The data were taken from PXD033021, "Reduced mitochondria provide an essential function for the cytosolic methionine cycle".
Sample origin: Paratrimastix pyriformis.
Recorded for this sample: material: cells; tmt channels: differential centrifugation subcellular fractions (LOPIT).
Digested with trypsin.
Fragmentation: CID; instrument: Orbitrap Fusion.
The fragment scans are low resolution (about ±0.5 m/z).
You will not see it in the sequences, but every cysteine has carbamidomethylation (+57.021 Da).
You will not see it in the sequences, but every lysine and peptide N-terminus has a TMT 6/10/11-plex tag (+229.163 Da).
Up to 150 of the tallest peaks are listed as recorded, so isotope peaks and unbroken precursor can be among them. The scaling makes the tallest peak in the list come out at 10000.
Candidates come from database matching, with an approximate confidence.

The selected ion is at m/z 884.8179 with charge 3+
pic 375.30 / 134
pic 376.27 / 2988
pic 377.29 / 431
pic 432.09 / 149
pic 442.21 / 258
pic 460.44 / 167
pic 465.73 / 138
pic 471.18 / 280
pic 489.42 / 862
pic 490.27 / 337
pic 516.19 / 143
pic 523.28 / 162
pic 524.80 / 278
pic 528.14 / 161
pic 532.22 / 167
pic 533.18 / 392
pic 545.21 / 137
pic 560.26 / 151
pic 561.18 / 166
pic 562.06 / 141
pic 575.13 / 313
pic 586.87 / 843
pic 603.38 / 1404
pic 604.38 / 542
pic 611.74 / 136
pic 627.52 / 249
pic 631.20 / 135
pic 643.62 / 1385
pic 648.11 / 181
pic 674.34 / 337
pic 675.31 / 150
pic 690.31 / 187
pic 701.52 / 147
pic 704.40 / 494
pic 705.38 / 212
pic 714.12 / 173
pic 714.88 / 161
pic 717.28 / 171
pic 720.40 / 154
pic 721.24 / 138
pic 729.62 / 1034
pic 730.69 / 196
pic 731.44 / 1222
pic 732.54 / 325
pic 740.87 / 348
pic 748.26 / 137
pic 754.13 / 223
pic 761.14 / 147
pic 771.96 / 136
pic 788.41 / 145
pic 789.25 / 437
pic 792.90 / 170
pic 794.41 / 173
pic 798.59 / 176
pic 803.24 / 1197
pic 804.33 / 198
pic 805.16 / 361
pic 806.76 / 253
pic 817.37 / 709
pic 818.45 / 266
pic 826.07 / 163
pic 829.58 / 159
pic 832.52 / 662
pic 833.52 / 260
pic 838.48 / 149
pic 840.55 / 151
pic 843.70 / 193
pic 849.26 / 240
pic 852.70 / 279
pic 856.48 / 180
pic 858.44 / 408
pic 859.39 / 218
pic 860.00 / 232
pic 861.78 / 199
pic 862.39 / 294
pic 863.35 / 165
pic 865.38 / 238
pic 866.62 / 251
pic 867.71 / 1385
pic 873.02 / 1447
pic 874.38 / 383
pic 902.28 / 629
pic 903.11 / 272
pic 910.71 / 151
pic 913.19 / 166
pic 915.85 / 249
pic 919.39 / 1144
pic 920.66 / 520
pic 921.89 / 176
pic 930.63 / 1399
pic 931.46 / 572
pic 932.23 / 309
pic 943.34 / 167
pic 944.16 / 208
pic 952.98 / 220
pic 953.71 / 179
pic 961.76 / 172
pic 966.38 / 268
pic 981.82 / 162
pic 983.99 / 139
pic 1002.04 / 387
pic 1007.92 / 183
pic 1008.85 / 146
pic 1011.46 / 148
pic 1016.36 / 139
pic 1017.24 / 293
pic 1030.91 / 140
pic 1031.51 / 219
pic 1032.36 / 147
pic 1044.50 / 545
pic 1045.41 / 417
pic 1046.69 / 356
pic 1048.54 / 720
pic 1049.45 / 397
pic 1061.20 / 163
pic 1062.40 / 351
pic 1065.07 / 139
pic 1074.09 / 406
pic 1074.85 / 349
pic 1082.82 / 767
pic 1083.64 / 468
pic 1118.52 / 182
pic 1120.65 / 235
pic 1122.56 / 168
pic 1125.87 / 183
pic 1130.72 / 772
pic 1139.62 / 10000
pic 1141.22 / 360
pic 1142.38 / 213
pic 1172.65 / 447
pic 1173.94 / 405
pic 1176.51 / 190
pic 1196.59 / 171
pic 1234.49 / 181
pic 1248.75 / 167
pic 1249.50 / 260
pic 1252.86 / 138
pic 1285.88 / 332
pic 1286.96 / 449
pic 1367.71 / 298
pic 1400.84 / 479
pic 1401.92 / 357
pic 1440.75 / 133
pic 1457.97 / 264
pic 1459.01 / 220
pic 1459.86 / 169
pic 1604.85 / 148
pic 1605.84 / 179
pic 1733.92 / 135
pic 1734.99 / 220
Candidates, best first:
1. TMLELLNQLDGFESTQNIK: almost certain, 99%
Chemical formula: C111[13C]8H196N26[15N]2O37S
Calculated monoisotopic mass: 2651.4246 Da
Mass error: +2.7 ppm
Intensity explained: 39%
Backbone bonds with an ion: 15 of 18
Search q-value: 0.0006
Residues whose order the peaks leave open: T1-E4
Peak annotations: 376.27 = y1, 489.42 = y2, 603.38 = y3, 731.44 = y4, 832.52 = y5, 919.39 = y6, 1048.54 = y7, 1367.71 = y10, 740.87 = y11^2, 704.40 = b4, 817.37 = b5, 930.63 = b6, 1044.50 = b7, 1172.65 = b8, 586.87 = b8^2, 1285.88 = b9, 643.62 = b9^2, 1400.84 = b10, 729.62 = b11^2, 803.24 = b12^2, 867.71 = b13^2, 377.29 = y1+i, 490.27 = y2+i, 604.38 = y3+i, 705.38 = b4+i, 732.54 = y4+i, 818.45 = b5+i, 833.52 = y5+i, 931.46 = b6+i, 1045.41 = b7+i, 1049.45 = y7+i, 1401.92 = b10+i